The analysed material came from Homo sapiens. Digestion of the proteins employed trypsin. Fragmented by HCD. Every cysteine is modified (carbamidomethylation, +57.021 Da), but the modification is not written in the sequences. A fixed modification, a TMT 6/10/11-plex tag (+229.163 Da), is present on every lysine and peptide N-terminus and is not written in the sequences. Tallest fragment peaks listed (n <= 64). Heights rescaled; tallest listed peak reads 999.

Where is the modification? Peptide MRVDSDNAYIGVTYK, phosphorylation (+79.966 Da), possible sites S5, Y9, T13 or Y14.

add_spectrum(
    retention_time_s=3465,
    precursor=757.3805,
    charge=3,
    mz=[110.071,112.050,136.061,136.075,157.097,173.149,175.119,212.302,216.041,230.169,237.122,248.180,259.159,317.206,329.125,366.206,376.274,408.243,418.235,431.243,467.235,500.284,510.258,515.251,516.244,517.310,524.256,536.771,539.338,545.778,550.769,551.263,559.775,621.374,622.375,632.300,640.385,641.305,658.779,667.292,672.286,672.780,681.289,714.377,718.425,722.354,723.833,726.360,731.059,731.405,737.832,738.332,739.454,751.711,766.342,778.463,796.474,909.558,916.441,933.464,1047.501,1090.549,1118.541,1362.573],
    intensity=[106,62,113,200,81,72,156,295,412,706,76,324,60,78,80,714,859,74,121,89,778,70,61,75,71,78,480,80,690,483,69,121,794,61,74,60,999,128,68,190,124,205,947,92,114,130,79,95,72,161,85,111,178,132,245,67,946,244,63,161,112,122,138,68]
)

Position of the modification: Y9. Written out: MRVDSDNAY[Phospho]IGVTYK. The site that agrees with b6(2+) at 467.235, b7(2+) at 524.256 and b8(2+) at 559.775 is Y9 and not S5. y3 at 640.385, b9(2+) at 681.289 and y5 at 796.474 can be matched with the modification on Y9, but not with it on T13. Looking at y3 at 640.385, b9(2+) at 681.289 and y5 at 796.474, the match is with Y9, not with Y14.

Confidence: almost certain
Peak labels:
640.39 y3
681.29 b9(2+)
796.47 y5
376.27 y1
559.78 b8(2+)
467.24 b6(2+)
366.21 b4(2+)
230.17 cleaved tag
539.34 y2
524.26 b7(2+)
216.04 Y(ph) immonium
766.34 b11(2+)
909.56 y6
672.78 b9-17(2+)
136.08 Y immonium
739.45 y4
933.46 b6
731.41 b4
1118.54 b8
751.71 precursor-17(3+)
672.29 b9-18(2+)
1090.55 a8
551.26 b8-17(2+)
1047.50 b7
738.33 b10(2+) isotope
714.38 b4-17
737.83 b10(2+)
157.10 internal GV
517.31 b2
515.25 b7-18(2+)
622.38 y3-18
500.28 b2-17
550.77 b8-18(2+)
778.46 y5-18
916.44 b6-17
259.16 b2(2+)